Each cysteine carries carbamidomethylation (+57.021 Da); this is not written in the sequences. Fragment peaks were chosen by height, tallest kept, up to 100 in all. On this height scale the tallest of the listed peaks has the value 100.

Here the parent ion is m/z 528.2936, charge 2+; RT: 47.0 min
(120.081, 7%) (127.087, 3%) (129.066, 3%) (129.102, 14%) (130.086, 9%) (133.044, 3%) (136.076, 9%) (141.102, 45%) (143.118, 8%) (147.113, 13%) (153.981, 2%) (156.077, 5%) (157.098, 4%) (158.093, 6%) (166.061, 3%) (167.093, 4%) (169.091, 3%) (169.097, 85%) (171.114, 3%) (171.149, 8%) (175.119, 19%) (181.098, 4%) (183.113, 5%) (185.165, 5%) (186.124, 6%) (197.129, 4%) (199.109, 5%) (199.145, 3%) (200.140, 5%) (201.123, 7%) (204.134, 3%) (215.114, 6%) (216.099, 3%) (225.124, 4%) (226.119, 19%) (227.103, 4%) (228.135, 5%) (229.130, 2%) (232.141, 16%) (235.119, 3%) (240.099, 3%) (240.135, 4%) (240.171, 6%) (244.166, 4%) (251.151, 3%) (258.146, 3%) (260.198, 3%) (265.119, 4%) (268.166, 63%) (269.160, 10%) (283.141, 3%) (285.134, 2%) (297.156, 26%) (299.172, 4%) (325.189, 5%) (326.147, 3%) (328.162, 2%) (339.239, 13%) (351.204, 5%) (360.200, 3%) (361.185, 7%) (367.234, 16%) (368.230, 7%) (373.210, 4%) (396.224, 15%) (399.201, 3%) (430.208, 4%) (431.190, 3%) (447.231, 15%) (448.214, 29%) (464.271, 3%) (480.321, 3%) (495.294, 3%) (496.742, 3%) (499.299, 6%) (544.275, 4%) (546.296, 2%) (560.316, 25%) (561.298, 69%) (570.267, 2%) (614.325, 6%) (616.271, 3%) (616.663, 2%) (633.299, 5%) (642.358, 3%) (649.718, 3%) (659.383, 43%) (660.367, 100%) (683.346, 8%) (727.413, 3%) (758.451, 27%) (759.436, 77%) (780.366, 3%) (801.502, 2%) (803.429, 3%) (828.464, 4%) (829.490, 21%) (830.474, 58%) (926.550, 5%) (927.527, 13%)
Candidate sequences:
1. GAPAVVISQ[+0.9840]GR - very high
Modified residues: deamidation on Q9 | Theoretical neutral mass: 1054.5771 Da | Intensity explained: 66% | Cleavages seen: 9 of 10 | Source protein: Dihydropyrimidinase-related protein 4 (DPYSL4, O14531) | Measured neutral mass: 1054.573 Da | Residues the ladder does not order: G1-A2
Fragment ions:
| m/z | ion |
|---|---|
| 175.119 | y1 |
| 232.141 | y2 |
| 361.185 | y3 |
| 448.214 | y4 |
| 561.298 | y5 |
| 660.367 | y6 |
| 759.436 | y7 |
| 830.474 | y8 |
| 927.527 | y9 |
| 464.271 | y9^2 |
| 129.066 | b2 |
| 226.119 | b3 |
| 297.156 | b4 |
| 396.224 | b5 |
| 495.294 | b6 |
| 158.093 | y1-17 |
| 215.114 | y2-17 |
| 430.208 | y4-18 |
| 431.190 | y4-17 |
| 544.275 | y5-17 |
| 642.358 | y6-18 |
| 269.160 | a4 |
| 368.230 | a5 |
| 141.102 | internal-AP-28 |
| 143.118 | internal-AV-28 |
| 169.097 | internal-AP |
| 171.114 | internal-AV |
| 171.149 | internal-VV-28 |
| 183.113 | internal-IS-18 |
| 199.145 | internal-VV |
| 201.123 | internal-IS |
| 240.135 | internal-APA |
| 268.166 | internal-PAV |
| 367.234 | internal-PAVV |
| 480.321 | internal-PAVVI |

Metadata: Material from Homo sapiens was analysed. Conditions of this sample: clinical group: histologically normal; time: fetal; material: brain; extract: basic reversed-phase peptide fractionation; method: basic reversed-phase fractionation, LTQ Orbitrap Elite; fraction: 02. Digest: trypsin. Method used for fragmentation: HCD.